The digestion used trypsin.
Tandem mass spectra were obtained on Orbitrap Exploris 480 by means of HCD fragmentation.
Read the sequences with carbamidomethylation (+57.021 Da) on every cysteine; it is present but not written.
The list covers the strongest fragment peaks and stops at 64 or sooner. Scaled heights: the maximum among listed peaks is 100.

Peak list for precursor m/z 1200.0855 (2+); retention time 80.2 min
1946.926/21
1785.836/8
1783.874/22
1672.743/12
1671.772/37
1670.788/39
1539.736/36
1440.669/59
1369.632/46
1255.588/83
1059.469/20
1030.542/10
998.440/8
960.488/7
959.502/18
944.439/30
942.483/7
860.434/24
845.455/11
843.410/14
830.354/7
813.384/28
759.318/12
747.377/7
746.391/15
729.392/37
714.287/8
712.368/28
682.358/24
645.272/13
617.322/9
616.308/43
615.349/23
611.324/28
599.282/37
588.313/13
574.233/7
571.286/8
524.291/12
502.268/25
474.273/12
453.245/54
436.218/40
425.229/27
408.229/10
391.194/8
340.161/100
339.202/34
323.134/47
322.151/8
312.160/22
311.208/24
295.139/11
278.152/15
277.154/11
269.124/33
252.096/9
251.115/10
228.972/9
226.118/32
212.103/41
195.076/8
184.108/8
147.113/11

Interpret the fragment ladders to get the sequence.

A precursor at m/z 1200.0855 with charge 2+ means a neutral mass of 2398.156 Da.

The y ladder begins at 19.018 (water plus a proton) and is read from the C-terminus:
y1 147.113: +128.095 = K
y2 278.152: +131.039 = M
y4 524.291: +246.139 = possibly F + V (order not shown)
y5 611.324: +87.033 = S
y6 682.358: +71.034 = A
y8 944.439: +262.081 = possibly D + F, or D + M(+15.99), or M + M (order not shown)
y9 1059.469: +115.030 = D
y11 1255.588: +196.119 = possibly P + V (order not shown)
y12 1369.632: +114.044 = N
y13 1440.669: +71.037 = A
y14 1539.736: +99.067 = V
y15 1670.788: +131.052 = M
y16 1783.874: +113.086 = L/I
y17 1946.926: +163.052 = Y
From the end of the y ladder to the whole peptide (MH+): 452.24 = a gap, not read here

b series, N-terminal residue first, counted from a proton (1.007):
b2 212.103: +211.096 = possibly N + P (order not shown)
b3 269.124: +57.021 = G
b4 340.161: +71.037 = A
b5 453.245: +113.084 = L/I
b6 616.308: +163.063 = Y
b7 729.392: +113.084 = L/I
b8 860.434: +131.042 = M
b9 959.502: +99.068 = V
b10 1030.542: +71.040 = A

The steps fix [211.096 Da]GALYLMVAN[196.119 Da]D[262.081 Da]AS[246.139 Da]MK, where a mass stands for residues that they leave open. Leu and Ile weigh the same, so both are written L.

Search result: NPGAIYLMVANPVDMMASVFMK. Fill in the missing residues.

211.096 Da is NP, whose residues add up to 211.096.
196.119 Da is PV, whose residues add up to 196.121.
262.081 Da is MM, whose residues add up to 262.081.
246.139 Da is VF, whose residues add up to 246.137.
Calculated mass 2398.156 Da; observed 2398.156 Da.

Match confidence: 99%
Matched peaks:
147.113,y1
184.108,a2
195.076,b2-17
212.103,b2
226.118,int(PGA)
251.115,b3-18
252.096,b3-17
269.124,b3
277.154,int(IY)
278.152,y2
322.151,b4-18
323.134,b4-17
339.202,int(PGAI)
340.161,b4
436.218,b5-17
453.245,b5
502.268,int(PGAIY)
524.291,y4
574.233,int(PVDMM)
588.313,a6
599.282,b6-17
611.324,y5
615.349,int(PGAIYL)
616.308,b6
645.272,int(PVDMMA)
682.358,y6
712.368,b7-17
729.392,b7
843.410,b8-17
860.434,b8
942.483,b9-17
944.439,y8
959.502,b9
1030.542,b10
1059.469,y9
1255.588,y11
1369.632,y12
1440.669,y13
1539.736,y14
1670.788,y15
1783.874,y16
1946.926,y17